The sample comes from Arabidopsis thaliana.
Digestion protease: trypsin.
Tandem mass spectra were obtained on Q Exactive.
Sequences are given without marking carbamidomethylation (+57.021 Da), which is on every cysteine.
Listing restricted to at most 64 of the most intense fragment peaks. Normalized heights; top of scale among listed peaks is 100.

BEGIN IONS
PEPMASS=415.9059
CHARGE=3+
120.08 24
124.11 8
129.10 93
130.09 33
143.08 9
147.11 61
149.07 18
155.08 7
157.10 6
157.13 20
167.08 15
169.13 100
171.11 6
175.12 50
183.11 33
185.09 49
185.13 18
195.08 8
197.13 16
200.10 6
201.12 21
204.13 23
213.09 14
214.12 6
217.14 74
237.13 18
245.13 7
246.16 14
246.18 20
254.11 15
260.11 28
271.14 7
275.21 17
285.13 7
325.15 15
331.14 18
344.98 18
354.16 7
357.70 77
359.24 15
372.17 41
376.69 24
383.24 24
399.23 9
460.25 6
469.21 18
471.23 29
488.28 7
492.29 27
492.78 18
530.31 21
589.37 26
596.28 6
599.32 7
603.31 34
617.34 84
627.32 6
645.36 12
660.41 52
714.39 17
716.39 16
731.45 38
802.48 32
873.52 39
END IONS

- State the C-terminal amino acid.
  Lysine (K)

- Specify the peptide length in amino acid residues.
  It contains 12 residues.

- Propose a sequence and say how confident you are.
  IMQAAAASNLKK, probability 99%

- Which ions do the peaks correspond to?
  - 147.11: y1
- 275.21: y2
- 589.37: y5
- 660.41: y6
- 731.45: y7
- 802.48: y8
- 873.52: y9
- 245.13: b2
- 129.10: y1-H2O
- 130.09: y1-NH3
- 492.29: y10-H2O++
- 492.78: y10-NH3++
- 217.14: a2
- 214.12: int. AAA
- 271.14: int. QAA
- 331.14: int. MQA

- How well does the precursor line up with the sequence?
  Theory gives m/z 415.9043; the error is then +3.8 ppm.

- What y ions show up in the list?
  y1, y2, y5, y6, y7, y8 and y9.

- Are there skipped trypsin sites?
  1, after K11.

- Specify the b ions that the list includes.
  b2.